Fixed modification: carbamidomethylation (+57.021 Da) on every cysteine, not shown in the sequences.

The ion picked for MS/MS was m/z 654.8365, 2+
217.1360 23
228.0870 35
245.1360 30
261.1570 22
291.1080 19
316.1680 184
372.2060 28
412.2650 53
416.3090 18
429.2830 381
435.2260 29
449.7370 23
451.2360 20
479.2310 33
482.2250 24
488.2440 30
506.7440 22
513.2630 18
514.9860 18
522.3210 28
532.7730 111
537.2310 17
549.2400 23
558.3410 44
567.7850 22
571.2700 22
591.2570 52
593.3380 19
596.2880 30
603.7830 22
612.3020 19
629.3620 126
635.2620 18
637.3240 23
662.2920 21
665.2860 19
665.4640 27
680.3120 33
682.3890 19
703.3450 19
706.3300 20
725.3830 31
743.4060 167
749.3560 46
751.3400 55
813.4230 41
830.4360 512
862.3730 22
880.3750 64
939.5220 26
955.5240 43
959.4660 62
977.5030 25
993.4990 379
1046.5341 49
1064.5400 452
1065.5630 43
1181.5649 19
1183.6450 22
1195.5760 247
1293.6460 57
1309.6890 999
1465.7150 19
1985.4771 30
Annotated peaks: 429.2830 is y4; 629.3620 is y6; 743.4060 is y7; 372.2060 is y7++; 830.4360 is y8; 993.4990 is y9; 1064.5400 is y10; 532.7730 is y10++; 1195.5760 is y11; 245.1360 is b2; 316.1680 is b3; 479.2310 is b4; 680.3120 is b6; 751.3400 is b7; 880.3750 is b8; 488.2440 is y9-H2O++; 1046.5341 is y10-H2O; 662.2920 is b6-H2O; 862.3730 is b8-H2O; 217.1360 is a2; 451.2360 is a4
Match: LMAYSNAEPGKK 0.99
Molecular formula: C57H93N15O18S | Monoisotopic mass: 1307.6544 Da | Error: +3.1 ppm | Intensity explained: 58% | Backbone bonds with an ion: 8 of 11

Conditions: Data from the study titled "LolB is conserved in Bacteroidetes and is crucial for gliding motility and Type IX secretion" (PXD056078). Taxonomy: Flavobacterium johnsoniae. enzyme=trypsin. What were the spectra measured on? timsTOF Pro.